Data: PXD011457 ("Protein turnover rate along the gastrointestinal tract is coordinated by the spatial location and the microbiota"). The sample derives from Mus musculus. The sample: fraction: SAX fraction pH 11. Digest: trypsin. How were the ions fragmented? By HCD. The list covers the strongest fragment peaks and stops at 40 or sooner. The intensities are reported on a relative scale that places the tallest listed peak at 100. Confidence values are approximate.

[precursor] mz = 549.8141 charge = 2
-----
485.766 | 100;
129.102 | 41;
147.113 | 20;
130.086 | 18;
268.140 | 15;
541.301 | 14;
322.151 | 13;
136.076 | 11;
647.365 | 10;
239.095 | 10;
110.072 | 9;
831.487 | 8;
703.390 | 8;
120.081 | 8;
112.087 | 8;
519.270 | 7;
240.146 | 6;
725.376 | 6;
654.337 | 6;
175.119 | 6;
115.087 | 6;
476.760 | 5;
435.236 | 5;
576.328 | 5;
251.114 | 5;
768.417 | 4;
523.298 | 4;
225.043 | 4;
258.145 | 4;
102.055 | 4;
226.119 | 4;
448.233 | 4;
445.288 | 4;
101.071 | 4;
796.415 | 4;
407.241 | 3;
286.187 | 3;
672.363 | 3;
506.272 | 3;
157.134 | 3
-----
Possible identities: {"(-17.03)-QRALAMAARK": "99%"}
Mods: cyclisation to pyroglutamate on the N-terminus
Molecular formula: C46H83N17O12S
Monoisotopic mass: 1097.6128 Da
Error: +0.8 ppm
Intensity explained: 52%
Bonds covered: 7 of 9
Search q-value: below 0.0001
Protein: Myosin-14 (Myh14, Q6URW6)
Protein positions: 1632-1641
Protein's organism: Mus musculus
Measured neutral mass: 1097.614 Da
Order not fixed by the main ion series: Q1-R2, A3-L4
Interpreted peaks: 101.071: imm. Q | 112.087: imm. R-NH3 | 129.102: y1-H2O | 130.086: y1-NH3 | 147.113: y1 | 240.146: a2 | 251.114: b2-NH3 | 268.140: b2 | 286.187: y2-NH3 | 322.151: b3-NH3 | 435.236: b4-NH3 | 445.288: y4 | 476.760: b9++ | 506.272: b5-NH3 | 523.298: b5 | 541.301: prec-NH3++ | 576.328: y5 | 647.365: y6 | 654.337: b6 | 725.376: b7 | 768.417: a8 | 796.415: b8 | 831.487: y8